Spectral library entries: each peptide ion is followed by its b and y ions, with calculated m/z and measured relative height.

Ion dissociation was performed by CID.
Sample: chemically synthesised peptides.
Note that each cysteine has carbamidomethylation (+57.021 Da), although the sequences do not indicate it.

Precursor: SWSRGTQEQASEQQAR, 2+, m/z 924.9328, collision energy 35
mz: 274.119, int: 3 <b2>
mz: 361.151, int: 1 <b3>
mz: 374.215, int: 11 <y3>
mz: 502.273, int: 45 <y4>
mz: 517.252, int: 27 <b4>
mz: 574.273, int: 8 <b5>
mz: 587.776, int: 1 <y10^2>
mz: 609.779, int: 4 <b11^2>
mz: 631.316, int: 18 <y5>
mz: 638.300, int: 2 <y11^2>
mz: 666.811, int: 4 <y12^2>
mz: 675.321, int: 8 <b6>
mz: 718.348, int: 46 <y6>
mz: 738.329, int: 5 <b13^2>
mz: 744.861, int: 12 <y13^2>
mz: 788.377, int: 31 <y14^2>
mz: 789.385, int: 43 <y7>
mz: 802.358, int: 5 <b14^2>
mz: 803.379, int: 31 <b7>
mz: 837.877, int: 12 <b15^2>
mz: 881.417, int: 25 <y15^2>
mz: 917.444, int: 32 <y8>
mz: 932.422, int: 36 <b8>
mz: 1046.486, int: 34 <y9>
mz: 1060.481, int: 24 <b9>
mz: 1131.518, int: 37 <b10>
mz: 1174.545, int: 18 <y10>
mz: 1218.550, int: 14 <b11>
mz: 1275.592, int: 20 <y11>
mz: 1332.614, int: 100 <y12>
mz: 1347.592, int: 93 <b12>
mz: 1475.651, int: 19 <b13>
mz: 1488.715, int: 2 <y13>
mz: 1575.747, int: 5 <y14>
mz: 1603.710, int: 7 <b14>
mz: 1674.747, int: 20 <b15>

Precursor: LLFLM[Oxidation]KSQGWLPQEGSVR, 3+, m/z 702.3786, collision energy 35
mz: 227.175, int: 3 <b2>
mz: 274.145, int: 1 <y5^2>
mz: 274.187, int: 1 <y2>
mz: 338.175, int: 1 <y6^2>
mz: 361.219, int: 1 <y3>
mz: 374.244, int: 5 <b3>
mz: 381.733, int: 1 <b6^2>
mz: 386.701, int: 46 <y7^2>
mz: 418.241, int: 5 <y4>
mz: 425.249, int: 1 <b7^2>
mz: 443.243, int: 10 <y8^2>
mz: 487.328, int: 4 <b4>
mz: 489.278, int: 1 <b8^2>
mz: 517.789, int: 1 <b9^2>
mz: 536.283, int: 3 <y9^2>
mz: 547.283, int: 7 <y5>
mz: 564.793, int: 2 <y10^2>
mz: 610.828, int: 26 <b10^2>
mz: 628.823, int: 2 <y11^2>
mz: 634.363, int: 7 <b5>
mz: 667.370, int: 78 <b11^2>
mz: 672.339, int: 3 <y12^2>
mz: 675.342, int: 8 <y6>
mz: 736.386, int: 5 <y13^2>
mz: 762.458, int: 2 <b6>
mz: 772.395, int: 100 <y7>
mz: 779.926, int: 2 <b13^2>
mz: 809.904, int: 9 <y14^2>
mz: 844.447, int: 5 <b14^2>
mz: 849.490, int: 2 <b7>
mz: 866.446, int: 14 <y15^2>
mz: 872.958, int: 1 <b15^2>
mz: 885.479, int: 15 <y8>
mz: 966.008, int: 2 <b17^2>
mz: 977.549, int: 3 <b8>
mz: 1034.570, int: 1 <b9>
mz: 1071.558, int: 1 <y9>
mz: 1128.580, int: 2 <y10>
mz: 1220.650, int: 5 <b10>
mz: 1256.638, int: 1 <y11>
mz: 1333.734, int: 12 <b11>
mz: 1430.786, int: 1 <b12>

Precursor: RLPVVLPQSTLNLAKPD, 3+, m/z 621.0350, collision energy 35
mz: 184.126, int: 1 <b3^2>
mz: 231.098, int: 14 <y2>
mz: 270.192, int: 1 <b2>
mz: 272.160, int: 1 <y5^2>
mz: 283.195, int: 1 <b5^2>
mz: 329.182, int: 1 <y6^2>
mz: 339.737, int: 1 <b6^2>
mz: 359.193, int: 12 <y3>
mz: 367.245, int: 1 <b3>
mz: 385.724, int: 1 <y7^2>
mz: 388.263, int: 1 <b7^2>
mz: 430.230, int: 3 <y4>
mz: 436.248, int: 1 <y8^2>
mz: 452.292, int: 1 <b8^2>
mz: 466.314, int: 1 <b4>
mz: 479.764, int: 1 <y9^2>
mz: 495.808, int: 1 <b9^2>
mz: 543.314, int: 2 <y5>
mz: 546.332, int: 4 <b10^2>
mz: 565.382, int: 4 <b5>
mz: 592.320, int: 18 <y11^2>
mz: 602.874, int: 5 <b11^2>
mz: 648.862, int: 2 <y12^2>
mz: 657.357, int: 5 <y6>
mz: 659.896, int: 1 <b12^2>
mz: 678.466, int: 11 <b6>
mz: 698.396, int: 1 <y13^2>
mz: 716.438, int: 5 <b13^2>
mz: 747.930, int: 1 <y14^2>
mz: 751.956, int: 29 <b14^2>
mz: 770.441, int: 2 <y7>
mz: 775.519, int: 4 <b7>
mz: 796.456, int: 1 <y15^2>
mz: 816.004, int: 100 <b15^2>
mz: 864.530, int: 1 <b16^2>
mz: 871.488, int: 2 <y8>
mz: 903.577, int: 1 <b8>
mz: 958.520, int: 1 <y9>
mz: 990.609, int: 1 <b9>
mz: 1086.579, int: 1 <y10>
mz: 1091.657, int: 1 <b10>
mz: 1183.632, int: 1 <y11>
mz: 1204.741, int: 1 <b11>
mz: 1296.716, int: 1 <y12>
mz: 1318.784, int: 1 <b12>
mz: 1431.868, int: 1 <b13>
mz: 1502.905, int: 1 <b14>

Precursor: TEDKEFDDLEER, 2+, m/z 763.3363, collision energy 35
mz: 231.098, int: 3 <b2>
mz: 304.162, int: 23 <y2>
mz: 346.124, int: 8 <b3>
mz: 375.669, int: 1 <b6^2>
mz: 433.182, int: 6 <b7^2>
mz: 433.204, int: 6 <y3>
mz: 462.209, int: 1 <y7^2>
mz: 474.219, int: 9 <b4>
mz: 490.696, int: 1 <b8^2>
mz: 526.730, int: 1 <y8^2>
mz: 546.288, int: 49 <y4>
mz: 547.238, int: 10 <b9^2>
mz: 590.778, int: 37 <y9^2>
mz: 603.262, int: 30 <b5>
mz: 611.759, int: 1 <b10^2>
mz: 648.291, int: 100 <y10^2>
mz: 661.315, int: 70 <y5>
mz: 676.280, int: 1 <b11^2>
mz: 712.812, int: 4 <y11^2>
mz: 750.330, int: 14 <b6>
mz: 776.342, int: 29 <y6>
mz: 865.357, int: 39 <b7>
mz: 923.411, int: 95 <y7>
mz: 980.384, int: 22 <b8>
mz: 1052.453, int: 84 <y8>
mz: 1093.468, int: 3 <b9>
mz: 1180.548, int: 8 <y9>
mz: 1222.511, int: 12 <b10>
mz: 1295.575, int: 10 <y10>
mz: 1351.554, int: 5 <b11>
mz: 1424.618, int: 1 <y11>

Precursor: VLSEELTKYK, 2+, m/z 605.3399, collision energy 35
mz: 213.160, int: 10 <b2>
mz: 300.192, int: 3 <b3>
mz: 310.176, int: 12 <y2>
mz: 326.705, int: 1 <y5^2>
mz: 391.226, int: 2 <y6^2>
mz: 429.234, int: 1 <b4>
mz: 438.271, int: 6 <y3>
mz: 450.755, int: 1 <b8^2>
mz: 455.748, int: 2 <y7^2>
mz: 499.264, int: 78 <y8^2>
mz: 532.287, int: 1 <b9^2>
mz: 539.319, int: 17 <y4>
mz: 555.806, int: 48 <y9^2>
mz: 558.277, int: 5 <b5>
mz: 652.403, int: 17 <y5>
mz: 671.361, int: 3 <b6>
mz: 772.409, int: 3 <b7>
mz: 781.445, int: 23 <y6>
mz: 900.504, int: 5 <b8>
mz: 910.488, int: 15 <y7>
mz: 997.520, int: 100 <y8>
mz: 1063.567, int: 10 <b9>
mz: 1110.604, int: 4 <y9>

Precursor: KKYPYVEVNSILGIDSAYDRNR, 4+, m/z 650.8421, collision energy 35
mz: 187.435, int: 1 <y4^3>
mz: 223.135, int: 2 <y3^2>
mz: 227.464, int: 1 <b5^3>
mz: 257.197, int: 1 <b2>
mz: 259.160, int: 1 <b4^2>
mz: 260.487, int: 1 <b6^3>
mz: 265.468, int: 1 <y6^3>
mz: 289.162, int: 1 <y2>
mz: 294.479, int: 1 <y7^3>
mz: 303.501, int: 3 <b7^3>
mz: 332.821, int: 1 <y8^3>
mz: 336.524, int: 1 <b8^3>
mz: 340.692, int: 2 <b5^2>
mz: 362.180, int: 1 <y5^2>
mz: 370.516, int: 1 <y9^3>
mz: 374.538, int: 1 <b9^3>
mz: 389.523, int: 1 <y10^3>
mz: 390.226, int: 7 <b6^2>
mz: 403.549, int: 1 <b10^3>
mz: 420.261, int: 4 <b3>
mz: 427.218, int: 2 <y11^3>
mz: 441.215, int: 14 <y7^2>
mz: 441.243, int: 14 <b11^3>
mz: 445.263, int: 7 <y3>
mz: 454.747, int: 8 <b7^2>
mz: 464.913, int: 1 <y12^3>
mz: 493.923, int: 1 <y13^3>
mz: 498.728, int: 4 <y8^2>
mz: 504.282, int: 25 <b8^2>
mz: 517.313, int: 2 <b4>
mz: 535.640, int: 2 <b14^3>
mz: 555.270, int: 9 <y9^2>
mz: 560.290, int: 3 <y4>
mz: 561.303, int: 13 <b9^2>
mz: 564.960, int: 3 <y15^3>
mz: 573.982, int: 1 <b15^3>
mz: 583.781, int: 54 <y10^2>
mz: 604.819, int: 7 <b10^2>
mz: 640.323, int: 46 <y11^2>
mz: 640.997, int: 58 <y17^3>
mz: 661.361, int: 22 <b11^2>
mz: 680.377, int: 4 <b5>
mz: 695.352, int: 4 <y18^3>
mz: 696.865, int: 36 <y12^2>
mz: 717.903, int: 34 <b12^2>
mz: 719.369, int: 14 <b19^3>
mz: 723.353, int: 2 <y5>
mz: 727.703, int: 11 <y19^3>
mz: 740.381, int: 47 <y13^2>
mz: 746.414, int: 5 <b13^2>
mz: 771.402, int: 1 <b20^3>
mz: 779.445, int: 11 <b6>
mz: 794.390, int: 3 <y6>
mz: 797.403, int: 100 <y14^2>
mz: 802.956, int: 3 <b14^2>
mz: 809.417, int: 4 <b21^3>
mz: 824.755, int: 12 <y21^3>
mz: 846.937, int: 36 <y15^2>
mz: 860.469, int: 7 <b15^2>
mz: 881.422, int: 3 <y7>
mz: 903.985, int: 5 <b16^2>
mz: 908.488, int: 9 <b7>
mz: 911.458, int: 31 <y16^2>
mz: 939.504, int: 1 <b17^2>
mz: 960.992, int: 3 <y17^2>
mz: 996.449, int: 1 <y8>
mz: 1007.556, int: 4 <b8>
mz: 1021.036, int: 1 <b18^2>
mz: 1042.524, int: 1 <y18^2>
mz: 1078.549, int: 3 <b19^2>
mz: 1109.533, int: 1 <y9>
mz: 1121.599, int: 1 <b9>
mz: 1156.600, int: 1 <b20^2>
mz: 1166.555, int: 1 <y10>
mz: 1172.582, int: 1 <y20^2>
mz: 1208.631, int: 1 <b10>
mz: 1213.621, int: 1 <b21^2>
mz: 1279.639, int: 1 <y11>
mz: 1321.715, int: 1 <b11>
mz: 1479.755, int: 1 <y13>
mz: 1593.798, int: 1 <y14>
mz: 1719.932, int: 1 <b15>